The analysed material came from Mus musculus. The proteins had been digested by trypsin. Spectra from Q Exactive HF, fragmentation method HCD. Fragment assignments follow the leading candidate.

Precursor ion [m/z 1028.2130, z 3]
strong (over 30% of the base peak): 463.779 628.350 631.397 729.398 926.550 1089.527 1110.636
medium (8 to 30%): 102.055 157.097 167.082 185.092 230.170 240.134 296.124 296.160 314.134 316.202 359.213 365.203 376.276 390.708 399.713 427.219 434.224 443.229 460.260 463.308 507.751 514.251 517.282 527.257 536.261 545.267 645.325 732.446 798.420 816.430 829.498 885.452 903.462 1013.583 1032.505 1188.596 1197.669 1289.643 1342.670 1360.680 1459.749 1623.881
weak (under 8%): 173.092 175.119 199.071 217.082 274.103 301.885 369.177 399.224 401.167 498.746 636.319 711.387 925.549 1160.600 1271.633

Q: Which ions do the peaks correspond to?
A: 376.276 (y(1) +K[TMT6plex]); 463.308 (y(2) +S); 631.397 (y(4) +PA); 316.202 (y(4)^2); 732.446 (y(5) +T); 829.498 (y(6) +P); 926.550 (y(7) +P); 463.779 (y(7)^2); 1013.583 (y(8) +S); 1110.636 (y(9) +P); 1197.669 (y(10) +S); 1623.881 (y(14)); 359.213 (b(1) +[TMT6plex]-E); 460.260 (b(2) +T); 628.350 (b(4) +PA); 729.398 (b(5) +T); 816.430 (b(6) +S); 903.462 (b(7) +S); 1032.505 (b(8) +E); 1089.527 (b(9) +G); 1188.596 (b(10) +V); 1289.643 (b(11) +T); 1360.680 (b(12) +A); 1459.749 (b(13) +V); 711.387 (b(5)-H2O); 798.420 (b(6)-H2O); 885.452 (b(7)-H2O); 1271.633 (b(11)-H2O); 1342.670 (b(12)-H2O); 1160.600 (a(10)); 157.097 (int GV); 167.082 (int PS-H2O); 173.092 (int AT); 185.092 (int PS); 199.071 (int SE-H2O); 217.082 (int SE); 274.103 (int SEG); 296.124 (int PSE-H2O); 296.160 (int PPT); 314.134 (int PSE); 369.177 (int SPSP); 427.219 (int PSEI); 514.251 (int PSEIS); 102.055 (imm. E); 230.170 (tag ion)

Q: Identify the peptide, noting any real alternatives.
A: [TMT6plex]-ETPATSSEGVTAVPSEISPSPPTPASK[TMT6plex]
Reliability: almost certain, 99%

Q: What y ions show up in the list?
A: y1, y2, y4, y5, y6, y7, y8, y9, y10 and y14.

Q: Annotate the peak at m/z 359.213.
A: At m/z 359.213 the ion is b(1), which denotes the first residue (E), charge 1+.